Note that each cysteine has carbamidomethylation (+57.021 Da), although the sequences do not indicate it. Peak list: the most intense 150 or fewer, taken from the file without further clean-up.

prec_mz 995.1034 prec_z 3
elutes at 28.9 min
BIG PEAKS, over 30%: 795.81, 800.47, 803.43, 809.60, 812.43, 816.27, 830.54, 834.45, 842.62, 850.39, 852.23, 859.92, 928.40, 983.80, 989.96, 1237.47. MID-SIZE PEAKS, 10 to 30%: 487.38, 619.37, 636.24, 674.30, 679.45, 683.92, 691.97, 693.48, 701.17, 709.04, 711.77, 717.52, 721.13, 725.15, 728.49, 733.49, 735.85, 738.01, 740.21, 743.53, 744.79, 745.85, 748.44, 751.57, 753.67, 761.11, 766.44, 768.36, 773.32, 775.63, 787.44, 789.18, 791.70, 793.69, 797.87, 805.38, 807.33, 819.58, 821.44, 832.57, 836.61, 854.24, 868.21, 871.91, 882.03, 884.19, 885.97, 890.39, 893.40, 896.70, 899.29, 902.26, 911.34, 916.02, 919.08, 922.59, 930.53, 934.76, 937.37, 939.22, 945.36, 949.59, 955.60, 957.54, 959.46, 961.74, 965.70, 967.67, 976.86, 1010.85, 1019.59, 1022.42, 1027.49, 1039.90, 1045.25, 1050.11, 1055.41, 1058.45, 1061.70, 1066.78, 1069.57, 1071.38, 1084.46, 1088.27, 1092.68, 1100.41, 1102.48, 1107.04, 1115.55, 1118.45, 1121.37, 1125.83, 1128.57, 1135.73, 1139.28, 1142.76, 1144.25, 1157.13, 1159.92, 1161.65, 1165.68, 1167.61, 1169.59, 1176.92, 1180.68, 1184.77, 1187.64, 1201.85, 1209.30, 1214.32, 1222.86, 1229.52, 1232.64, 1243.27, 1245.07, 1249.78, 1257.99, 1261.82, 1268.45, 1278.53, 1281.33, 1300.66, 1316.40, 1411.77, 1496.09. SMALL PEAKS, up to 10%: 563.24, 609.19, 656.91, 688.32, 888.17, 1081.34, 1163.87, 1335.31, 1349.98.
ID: QPREEGNEEDKENQGDEAQGQQPSQR [probable, 90%]
Monoisotopic mass: 2982.2936 Da
Error: -1.7 ppm
From protein: Y-box-binding protein 1 (YBX1, A0ABM5EL48)
Neutral mass: 2982.288 Da
Order not fixed by the main ion series: Q1-E4, E5-G6, N7-E9, D10-K11, E12-Q14, G15-D16, E17-Q19, P23-R26
Ion assignments: 487.38 [y4], 743.53 [y6 +QQ], 800.47 [y7 +G], 1128.57 [y10 +EAQ], 1300.66 [y12 +GD], 836.61 [y15^2+ +ENQ], 1144.25 [y20^2+], 1237.47 [y22^2+ +EG], 1069.57 [b9], 842.62 [b14^2+], 1092.68 [b19^2+], 928.40 [y8 or b16^2+]

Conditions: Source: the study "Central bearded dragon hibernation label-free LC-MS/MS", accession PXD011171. The sample under study is from Pogona vitticeps. Enzyme used for proteolysis: trypsin. The instrument was Orbitrap Fusion Lumos. MS2 resolution: low (0.5 m/z tolerance).